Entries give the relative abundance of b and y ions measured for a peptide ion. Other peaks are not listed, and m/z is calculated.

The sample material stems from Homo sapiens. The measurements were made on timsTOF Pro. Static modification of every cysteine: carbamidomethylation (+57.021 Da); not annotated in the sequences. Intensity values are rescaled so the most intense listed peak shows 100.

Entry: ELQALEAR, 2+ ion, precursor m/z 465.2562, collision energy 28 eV
m/z 371.193: 42 "b3"
m/z 375.199: 81 "y3"
m/z 488.283: 100 "y4"
m/z 559.320: 46 "y5"
m/z 687.378: 85 "y6"
m/z 800.462: 29 "y7"

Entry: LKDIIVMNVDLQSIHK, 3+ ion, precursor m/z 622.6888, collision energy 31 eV
m/z 284.172: 56 "y2"
m/z 357.213: 50 "b3"
m/z 397.256: 52 "y3"
m/z 470.267: 92 "y8^2+"
m/z 470.297: 69 "b4"
m/z 484.288: 66 "y4"
m/z 527.288: 35 "y9^2+"
m/z 571.318: 81 "b10^2+"
m/z 583.381: 43 "b5"
m/z 592.808: 61 "y10^2+"
m/z 612.346: 40 "y5"
m/z 642.342: 52 "y11^2+"
m/z 682.450: 100 "b6"
m/z 691.889: 73 "b12^2+"
m/z 725.430: 50 "y6"
m/z 813.490: 28 "b7"
m/z 840.457: 40 "y7"
m/z 927.533: 28 "b8"
m/z 939.526: 28 "y8"
m/z 1053.569: 30 "y9"
m/z 1184.609: 50 "y10"
m/z 1283.678: 6 "y11"
m/z 1396.762: 18 "y12"

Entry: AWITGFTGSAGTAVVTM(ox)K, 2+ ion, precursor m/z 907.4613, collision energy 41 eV
m/z 258.124: 28 "b2"
m/z 371.208: 51 "b3"
m/z 395.196: 89 "y3"
m/z 472.255: 51 "b4"
m/z 494.264: 55 "y4"
m/z 529.277: 42 "b5"
m/z 593.333: 18 "y5"
m/z 676.345: 70 "b6"
m/z 765.417: 28 "y7"
m/z 777.393: 25 "b7"
m/z 822.439: 43 "y8"
m/z 834.414: 28 "b8"
m/z 893.476: 61 "y9"
m/z 980.508: 65 "y10"
m/z 992.484: 24 "b10"
m/z 1037.530: 38 "y11"
m/z 1049.505: 51 "b11"
m/z 1138.577: 48 "y12"
m/z 1285.646: 55 "y13"
m/z 1342.667: 92 "y14"
m/z 1419.727: 31 "b15"
m/z 1443.715: 100 "y15"

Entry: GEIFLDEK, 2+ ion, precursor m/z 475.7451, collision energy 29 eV
m/z 276.155: 78 "y2"
m/z 391.182: 40 "y3"
m/z 504.266: 41 "y4"
m/z 651.335: 63 "y5"
m/z 764.419: 100 "y6"

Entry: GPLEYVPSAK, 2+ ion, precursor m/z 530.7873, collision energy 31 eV
m/z 397.208: 58 "b4"
m/z 402.235: 100 "y4"
m/z 501.303: 66 "y5"
m/z 560.271: 10 "b5"
m/z 664.366: 64 "y6"
m/z 793.409: 31 "y7"
m/z 906.493: 14 "y8"

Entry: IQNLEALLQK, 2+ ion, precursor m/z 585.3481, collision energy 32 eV
m/z 242.150: 71 "b2"
m/z 275.171: 49 "y2"
m/z 356.193: 27 "b3"
m/z 388.255: 87 "y3"
m/z 501.340: 50 "y4"
m/z 572.377: 45 "y5"
m/z 598.320: 37 "b5"
m/z 669.357: 49 "b6"
m/z 701.419: 60 "y6"
m/z 782.441: 12 "b7"
m/z 814.503: 33 "y7"
m/z 895.525: 34 "b8"
m/z 928.546: 100 "y8"
m/z 1056.605: 41 "y9"